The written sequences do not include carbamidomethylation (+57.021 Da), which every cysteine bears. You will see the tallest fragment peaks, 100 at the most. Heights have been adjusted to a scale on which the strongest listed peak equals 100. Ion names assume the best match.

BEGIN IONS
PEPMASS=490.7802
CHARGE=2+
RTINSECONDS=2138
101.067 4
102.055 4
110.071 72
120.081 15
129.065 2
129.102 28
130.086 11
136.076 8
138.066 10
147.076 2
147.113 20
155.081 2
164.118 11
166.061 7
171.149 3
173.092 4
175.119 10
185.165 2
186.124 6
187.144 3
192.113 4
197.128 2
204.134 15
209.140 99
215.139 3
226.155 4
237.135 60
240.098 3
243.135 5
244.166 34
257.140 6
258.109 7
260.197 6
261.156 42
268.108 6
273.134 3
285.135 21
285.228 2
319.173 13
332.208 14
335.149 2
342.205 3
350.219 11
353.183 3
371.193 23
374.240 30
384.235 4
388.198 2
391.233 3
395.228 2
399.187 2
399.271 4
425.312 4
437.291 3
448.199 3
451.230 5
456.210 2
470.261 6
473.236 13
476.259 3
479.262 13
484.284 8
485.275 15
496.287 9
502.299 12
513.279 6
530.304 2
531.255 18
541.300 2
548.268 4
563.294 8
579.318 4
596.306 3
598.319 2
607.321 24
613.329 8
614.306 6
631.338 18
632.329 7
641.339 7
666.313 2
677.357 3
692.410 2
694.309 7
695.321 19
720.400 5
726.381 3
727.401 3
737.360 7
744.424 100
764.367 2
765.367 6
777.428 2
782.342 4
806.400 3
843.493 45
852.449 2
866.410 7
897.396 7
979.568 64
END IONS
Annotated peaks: 147.113 -> y1, 204.134 -> y2, 261.156 -> y3, 374.240 -> y4, 502.299 -> y5, 631.338 -> y6, 744.424 -> y7, 843.493 -> y8, 237.135 -> b2, 350.219 -> b3, 479.262 -> b4, 607.321 -> b5, 720.400 -> b6, 777.428 -> b7, 129.102 -> y1-H2O, 130.086 -> y1-NH3, 186.124 -> y2-H2O, 485.275 -> y5-NH3, 613.329 -> y6-H2O, 727.401 -> y7-NH3, 332.208 -> b3-H2O, 209.140 -> a2, 692.410 -> a6, 215.139 -> internal IE-CO, 240.098 -> internal EQ-H2O, 243.135 -> internal IE, 258.109 -> internal EQ, 353.183 -> internal IEQ-H2O, 371.193 -> internal IEQ, 470.261 -> internal VIEQ, 102.055 -> Imm-E, 110.071 -> Imm-H
Candidate: HVIEQLGGK
Chance of being right: 99%
PTMs: none | Elemental formula: C43H73N13O13 | Monoisotopic mass: 979.5451 Da | Intensity explained: 60% | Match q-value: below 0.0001 | Residues the ladder does not order: none

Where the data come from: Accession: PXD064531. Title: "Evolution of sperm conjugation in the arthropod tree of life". Digestion was done with trypsin. Analysis was carried out on Orbitrap Fusion Lumos.